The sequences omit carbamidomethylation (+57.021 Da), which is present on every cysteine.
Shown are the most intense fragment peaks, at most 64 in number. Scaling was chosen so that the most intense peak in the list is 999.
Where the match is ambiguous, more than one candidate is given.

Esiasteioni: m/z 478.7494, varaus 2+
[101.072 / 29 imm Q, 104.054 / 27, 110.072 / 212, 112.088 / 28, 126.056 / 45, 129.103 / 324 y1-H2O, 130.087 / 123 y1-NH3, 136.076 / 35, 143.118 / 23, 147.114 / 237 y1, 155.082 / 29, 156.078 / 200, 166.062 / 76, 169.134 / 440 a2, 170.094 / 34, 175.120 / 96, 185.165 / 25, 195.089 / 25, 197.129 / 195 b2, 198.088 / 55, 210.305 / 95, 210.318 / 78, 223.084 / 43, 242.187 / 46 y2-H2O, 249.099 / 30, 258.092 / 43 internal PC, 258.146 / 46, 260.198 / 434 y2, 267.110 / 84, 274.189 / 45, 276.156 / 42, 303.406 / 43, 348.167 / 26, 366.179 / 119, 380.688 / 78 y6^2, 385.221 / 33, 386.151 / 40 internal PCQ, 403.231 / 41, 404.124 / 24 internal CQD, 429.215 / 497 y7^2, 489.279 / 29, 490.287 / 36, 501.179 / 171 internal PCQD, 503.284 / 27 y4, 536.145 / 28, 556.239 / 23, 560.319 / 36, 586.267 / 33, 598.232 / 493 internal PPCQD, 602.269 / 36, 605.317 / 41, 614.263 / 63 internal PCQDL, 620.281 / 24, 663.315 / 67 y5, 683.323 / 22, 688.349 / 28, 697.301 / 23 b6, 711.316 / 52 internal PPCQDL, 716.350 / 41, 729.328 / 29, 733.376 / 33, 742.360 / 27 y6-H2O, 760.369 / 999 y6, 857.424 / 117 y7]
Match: VPPCQDLK (very high)
PTMs: only the fixed ones
Precursor error: +4.7 ppm
Share of listed intensity explained: 69%
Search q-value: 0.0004
Protein: D.melanogaster coding region cloned by GAL4 enhancer trap line (Chchd3, Q24269)
Neutral mass: 955.484 Da

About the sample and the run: The sample was obtained from Drosophila melanogaster. The protease here was trypsin. Fragmentation by HCD.